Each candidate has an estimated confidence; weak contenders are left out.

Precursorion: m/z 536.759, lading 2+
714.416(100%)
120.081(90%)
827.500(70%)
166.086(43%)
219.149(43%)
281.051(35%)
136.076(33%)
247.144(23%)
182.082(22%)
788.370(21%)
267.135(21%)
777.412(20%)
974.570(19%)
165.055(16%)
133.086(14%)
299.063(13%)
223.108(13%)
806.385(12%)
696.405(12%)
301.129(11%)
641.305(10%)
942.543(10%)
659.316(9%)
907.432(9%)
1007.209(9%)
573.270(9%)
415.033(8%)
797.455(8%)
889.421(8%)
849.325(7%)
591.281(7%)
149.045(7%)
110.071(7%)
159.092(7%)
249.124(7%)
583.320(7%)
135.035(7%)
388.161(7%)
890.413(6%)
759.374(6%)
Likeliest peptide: YHSLASFTF
ID confidence: high, 99%
Next best: none
Mods: none | Explained intensity: 37% | Bond coverage: 5 of 8 | Protein match: Sestrin-1 (SESN1, Q9Y6P5) | Protein positions: 209-217 | Organism: Homo sapiens | Precursor neutral mass: 1071.503 Da | Residues the ladder does not order: Y1-H2, L4-S6
Peaks accounted for: 166.09 y(1); 267.14 y(2); 301.13 b(2); 388.16 b(3); 659.32 b(6); 806.39 b(7); 907.43 b(8); 249.12 y(2)-H2O; 641.31 b(6)-H2O; 788.37 b(7)-H2O; 889.42 b(8)-H2O; 110.07 imm. H; 120.08 imm. F; 136.08 imm. Y

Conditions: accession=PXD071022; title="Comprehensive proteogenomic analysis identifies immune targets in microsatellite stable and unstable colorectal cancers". The analysed material came from Homo sapiens. Experimental condition: material: primary tumor tissue (colon); clinical group: colorectal adenocarcinoma; extract: HLA class I peptides (W6/32 immunoprecipitation). No digest: the peptides were measured without adding a protease. Analysis was carried out on Orbitrap Ascend.